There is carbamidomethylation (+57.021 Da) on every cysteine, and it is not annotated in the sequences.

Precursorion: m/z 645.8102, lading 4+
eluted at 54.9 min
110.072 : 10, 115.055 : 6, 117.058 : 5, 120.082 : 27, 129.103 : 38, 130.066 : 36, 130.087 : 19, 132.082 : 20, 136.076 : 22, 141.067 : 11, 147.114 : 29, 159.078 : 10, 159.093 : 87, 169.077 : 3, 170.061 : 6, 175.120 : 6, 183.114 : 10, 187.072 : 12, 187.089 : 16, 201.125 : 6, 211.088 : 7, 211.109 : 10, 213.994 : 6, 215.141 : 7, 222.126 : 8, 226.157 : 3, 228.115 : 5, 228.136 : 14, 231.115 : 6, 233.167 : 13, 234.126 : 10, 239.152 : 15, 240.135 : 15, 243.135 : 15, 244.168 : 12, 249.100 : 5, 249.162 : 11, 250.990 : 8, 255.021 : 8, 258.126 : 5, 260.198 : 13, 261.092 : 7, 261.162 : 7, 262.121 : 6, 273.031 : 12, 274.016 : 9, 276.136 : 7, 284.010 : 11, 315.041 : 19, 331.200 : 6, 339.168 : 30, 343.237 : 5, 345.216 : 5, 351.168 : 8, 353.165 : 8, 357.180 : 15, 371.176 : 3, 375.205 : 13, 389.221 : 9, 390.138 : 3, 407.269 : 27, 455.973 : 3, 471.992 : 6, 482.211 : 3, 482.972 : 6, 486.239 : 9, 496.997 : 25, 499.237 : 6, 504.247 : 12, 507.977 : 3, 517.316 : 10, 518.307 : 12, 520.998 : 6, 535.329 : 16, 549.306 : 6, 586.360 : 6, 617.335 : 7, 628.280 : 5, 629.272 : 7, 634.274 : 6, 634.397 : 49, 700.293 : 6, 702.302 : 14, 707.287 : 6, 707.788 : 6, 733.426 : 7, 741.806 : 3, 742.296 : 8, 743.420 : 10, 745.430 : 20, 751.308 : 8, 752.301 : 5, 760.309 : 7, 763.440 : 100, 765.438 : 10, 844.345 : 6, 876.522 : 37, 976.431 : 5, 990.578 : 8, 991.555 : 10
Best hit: QKMEEMQQHNM[Oxidation]SWIEVQFLK 0.75; alternatively QKMEEM[Oxidation]QQHNMSWIEVQFLK 0.15
The doubt is over which residue is modified.
Protein match: E3 ubiquitin-protein ligase ARIH1 (ARIH1, Q9Y4X5); Position in protein: 440-459; Species: Homo sapiens; Precursor neutral mass: 2579.212 Da
Matched peaks (best match): imm. H 110.072; imm. F 120.082; y1-H2O 129.103; y1-NH3 130.087; y1 147.114; imm. W 159.093; int IE-CO 215.141; int VQ 228.136; int FL-CO 233.167; b2-H2O 239.152; b2-NH3 240.135; int IE 243.135; y2 260.198; int ME 261.092; int FL 261.162; int QF 276.136; int EVQ-H2O 339.168; int EVQ 357.180; b3-NH3 371.176; int VQF 375.205; int QFL 389.221; int MEE 390.138; y3 407.269; b4-H2O 499.237; int EVQF 504.247; y4-H2O 517.316; y4-NH3 518.307; y4 535.329; b5-H2O 628.280; b5-NH3 629.272; b10-NH3++ 634.274; y5 634.397; b11-H2O++ 707.287; b11-NH3++ 707.788; y6-H2O 745.430; b12-NH3++ 751.308; b6-NH3 760.309; y6 763.440; b13-NH3++ 844.345; y7 876.522

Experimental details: Taxon: Homo sapiens. The sample was digested using trypsin. Precursor fragmentation: HCD.